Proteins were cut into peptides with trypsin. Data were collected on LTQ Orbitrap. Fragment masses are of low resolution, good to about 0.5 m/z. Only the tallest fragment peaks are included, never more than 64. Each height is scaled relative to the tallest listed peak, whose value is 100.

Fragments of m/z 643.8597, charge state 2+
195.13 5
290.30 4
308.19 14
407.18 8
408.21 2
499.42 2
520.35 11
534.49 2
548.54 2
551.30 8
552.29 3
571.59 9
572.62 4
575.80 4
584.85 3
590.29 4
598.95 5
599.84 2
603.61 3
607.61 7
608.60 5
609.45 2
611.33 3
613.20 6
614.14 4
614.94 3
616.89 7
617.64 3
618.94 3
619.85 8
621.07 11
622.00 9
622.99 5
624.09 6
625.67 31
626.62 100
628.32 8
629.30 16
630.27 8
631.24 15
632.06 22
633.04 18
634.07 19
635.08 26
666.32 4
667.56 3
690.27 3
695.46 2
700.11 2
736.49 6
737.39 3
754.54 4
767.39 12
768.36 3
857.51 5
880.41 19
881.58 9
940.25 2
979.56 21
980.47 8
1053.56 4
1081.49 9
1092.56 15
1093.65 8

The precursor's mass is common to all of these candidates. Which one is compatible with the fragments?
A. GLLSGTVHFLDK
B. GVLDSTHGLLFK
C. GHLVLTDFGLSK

GHLVLTDFGLSK, listed as C. Compare the matched b and y ions: 2 for A, 6 for B and 15 for C.

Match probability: 99%
Ion assignments:
195.13,b2
308.19,b3
407.18,b4
408.21,b4 M+1
520.35,b5
551.30,y5
552.29,y5 M+1
635.08,prec-H2O++
666.32,y6
736.49,b7
737.39,b7 M+1
767.39,y7
768.36,y7 M+1
880.41,y8
881.58,y8 M+1
979.56,y9
980.47,y9 M+1
1053.56,b10
1092.56,y10
1093.65,y10 M+1